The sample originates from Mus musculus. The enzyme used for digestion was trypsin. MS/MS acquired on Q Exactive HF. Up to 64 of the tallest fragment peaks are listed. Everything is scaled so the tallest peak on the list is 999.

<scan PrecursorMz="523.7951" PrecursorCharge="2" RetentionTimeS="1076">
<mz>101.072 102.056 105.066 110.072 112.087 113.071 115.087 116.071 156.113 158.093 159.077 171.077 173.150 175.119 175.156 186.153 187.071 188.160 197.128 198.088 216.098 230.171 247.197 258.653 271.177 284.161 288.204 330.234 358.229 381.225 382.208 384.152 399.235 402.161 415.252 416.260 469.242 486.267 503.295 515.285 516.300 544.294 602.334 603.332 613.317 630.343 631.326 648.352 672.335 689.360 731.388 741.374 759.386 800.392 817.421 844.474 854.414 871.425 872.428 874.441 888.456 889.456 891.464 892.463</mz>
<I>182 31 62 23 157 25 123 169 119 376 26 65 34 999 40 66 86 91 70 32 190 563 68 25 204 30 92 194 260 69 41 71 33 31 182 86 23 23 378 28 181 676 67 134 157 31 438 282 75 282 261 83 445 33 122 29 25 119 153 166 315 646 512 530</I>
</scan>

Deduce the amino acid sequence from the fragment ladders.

At charge 2+, a precursor m/z of 523.7951 gives a neutral mass of 1045.576 Da.

The y-ion series, read from the C-terminus, with a start of 19.018 (water plus a proton):
y1 175.119: +156.101 = R
y2 288.204: +113.085 = L/I
y3 416.260: +128.056 = Q
y4 503.295: +87.035 = S
y ion 689.360: +186.065 = a gap that could be W, or A + D, or E + G
End of the y ladder to MH+: 357.22 = Q with the terminal +229.16

Take a proton (1.007) as the start and read the b series from the N-terminus:
b1 358.229: +357.222 = Q with the terminal +229.16
b2 415.252: +57.023 = G
b3 544.294: +129.042 = E
b4 631.326: +87.032 = S
b5 759.386: +128.060 = Q
Between the last b ion and the whole peptide (MH+ - H2O): 269.19 = a gap that could be L/I + R

The peptide assignment is (tmt)-QGESQLR, for which the calculated mass is 1045.572 Da. The ladders do not distinguish L from I.

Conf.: secure, 99%
Annotation: [(175.119, "y(1)+"), (544.294, "b(3)+"), (230.171, "tag ion"), (759.386, "b(5)+"), (631.326, "b(4)+"), (503.295, "y(4)+"), (158.093, "y(1)-NH3+"), (689.360, "y(6)+"), (731.388, "a(5)+"), (358.229, "b(1)+"), (271.177, "y(2)-NH3+"), (330.234, "a(1)+"), (216.098, "int. SQ"), (101.072, "imm(Q)"), (415.252, "b(2)+"), (516.300, "a(3)+"), (613.317, "b(4)-H2O+"), (112.087, "imm(R-NH3)"), (603.332, "a(4)+"), (288.204, "y(2)+"), (187.071, "int. GE"), (416.260, "y(3)+"), (741.374, "b(5)-H2O+"), (672.335, "y(6)-NH3+"), (399.235, "y(3)-NH3+"), (198.088, "int. SQ-H2O"), (102.056, "imm(E)"), (402.161, "int. GESQ"), (515.285, "precursor-NH3++"), (159.077, "int. GE-CO"), (486.267, "y(4)-NH3+")]